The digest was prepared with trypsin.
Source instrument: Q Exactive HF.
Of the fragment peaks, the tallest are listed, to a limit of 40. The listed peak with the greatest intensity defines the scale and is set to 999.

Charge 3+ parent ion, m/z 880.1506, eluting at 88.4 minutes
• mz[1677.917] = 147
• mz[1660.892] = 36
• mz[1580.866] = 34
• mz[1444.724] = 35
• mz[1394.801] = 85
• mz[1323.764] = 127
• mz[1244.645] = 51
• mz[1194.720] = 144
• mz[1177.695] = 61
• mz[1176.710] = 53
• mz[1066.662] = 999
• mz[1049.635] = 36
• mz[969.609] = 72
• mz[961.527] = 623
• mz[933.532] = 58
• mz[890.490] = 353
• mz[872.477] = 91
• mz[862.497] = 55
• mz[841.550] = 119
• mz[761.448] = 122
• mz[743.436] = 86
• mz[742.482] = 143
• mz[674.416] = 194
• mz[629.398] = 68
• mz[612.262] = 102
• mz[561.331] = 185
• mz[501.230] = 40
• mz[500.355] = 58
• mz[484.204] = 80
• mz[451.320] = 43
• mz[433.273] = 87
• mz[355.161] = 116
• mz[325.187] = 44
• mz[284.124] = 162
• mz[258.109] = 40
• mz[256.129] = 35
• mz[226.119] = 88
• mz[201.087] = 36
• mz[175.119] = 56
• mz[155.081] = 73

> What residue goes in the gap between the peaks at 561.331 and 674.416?
The peaks are 113.085 apart, matching leucine or isoleucine (L/I) with residue mass 113.084.

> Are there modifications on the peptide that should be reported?
Yes, a TMTpro tag on the N-terminus.

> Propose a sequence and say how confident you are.
(tmtpro)-QQLSEAPGEAEQPQVLEIVLR 99%

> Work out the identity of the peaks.
  1066.662 y9
  961.527 b6
  890.490 b5
  674.416 b3
  561.331 b2
  284.124 internal-PGE
  1677.917 y15
  1194.720 y10
  742.482 y6
  1323.764 y11
  761.448 b4
  841.550 y7
  355.161 internal-EQP
  612.262 internal-PGEAEQ
  872.477 b5-18
  226.119 internal-QP
  433.273 b1
  743.436 b4-18
  1394.801 y12
  484.204 internal-PGEAE
  155.081 internal-PG
  969.609 y8
  629.398 y5
  1177.695 y10-17
  933.532 a6
  500.355 y4
  175.119 y1
  862.497 a5
  1176.710 y10-18
  1244.645 b9
  325.187 internal-PQV
  258.109 internal-EQ
  1049.635 y9-17
  201.087 internal-EA
  1660.892 y15-17
  1444.724 b11
  1580.866 y14

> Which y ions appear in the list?
y1, y4, y5, y6, y7, y8, y9, y10, y11, y12, y14 and y15.